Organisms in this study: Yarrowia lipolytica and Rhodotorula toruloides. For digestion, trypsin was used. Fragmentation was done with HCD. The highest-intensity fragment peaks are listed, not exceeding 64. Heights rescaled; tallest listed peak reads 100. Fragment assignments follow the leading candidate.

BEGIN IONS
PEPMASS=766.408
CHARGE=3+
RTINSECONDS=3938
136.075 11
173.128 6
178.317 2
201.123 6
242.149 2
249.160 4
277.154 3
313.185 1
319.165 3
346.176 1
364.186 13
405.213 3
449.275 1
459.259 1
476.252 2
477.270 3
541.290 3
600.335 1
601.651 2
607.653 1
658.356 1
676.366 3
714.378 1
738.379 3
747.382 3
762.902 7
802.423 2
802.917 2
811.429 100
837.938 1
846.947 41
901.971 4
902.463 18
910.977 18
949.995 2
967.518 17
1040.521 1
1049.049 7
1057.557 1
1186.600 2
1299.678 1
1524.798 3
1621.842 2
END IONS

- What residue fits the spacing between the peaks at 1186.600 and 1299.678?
  Measured gap 113.078 versus residue mass 113.084: a match to leucine or isoleucine (L/I).

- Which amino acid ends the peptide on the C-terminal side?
  K (lysine).

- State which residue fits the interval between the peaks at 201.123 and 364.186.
  A difference of 163.063 is observed; it matches tyrosine (Y), residue mass 163.063.

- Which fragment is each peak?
  600.335  y5+
1057.557  y9+
1186.600  y10+ +E
1299.678  y11+ +L
714.378  y12++ +Q
1524.798  y13+ +P
762.902  y13++
1621.842  y14+ +P
811.429  y14++
846.947  y15++ +A
910.977  y16++ +Q
967.518  y17++ +L
1049.049  y18++ +Y
201.123  b2+ +SL
364.186  b3+ +Y
477.270  b4+ +L
676.366  b6+ +QA
802.423  y14-H2O++
802.917  y14-NH3++
837.938  y15-H2O++
901.971  y16-H2O++
902.463  y16-NH3++
346.176  b3-H2O+
459.259  b4-H2O+
658.356  b6-H2O+
173.128  a2+
449.275  a4+
242.149  LQ internal
249.160  LY-CO internal
277.154  LY internal
313.185  LQA internal
405.213  YLQ internal
476.252  YLQA internal
136.075  Imm-Y

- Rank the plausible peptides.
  {"SLYLQAPPQLEEATRPNLEK": "99%"}

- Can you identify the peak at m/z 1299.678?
  m/z 1299.678, ion y11+, the last 11 residues (LEEATRPNLEK), charge 1+.

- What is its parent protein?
  NEDD8-activating enzyme E1 catalytic subunit (FGENESH: predicted gene_1.513, A0A0K3C7L6, Rhodotorula toruloides), residues 375 to 394; it is shared, with other genes numbering 1.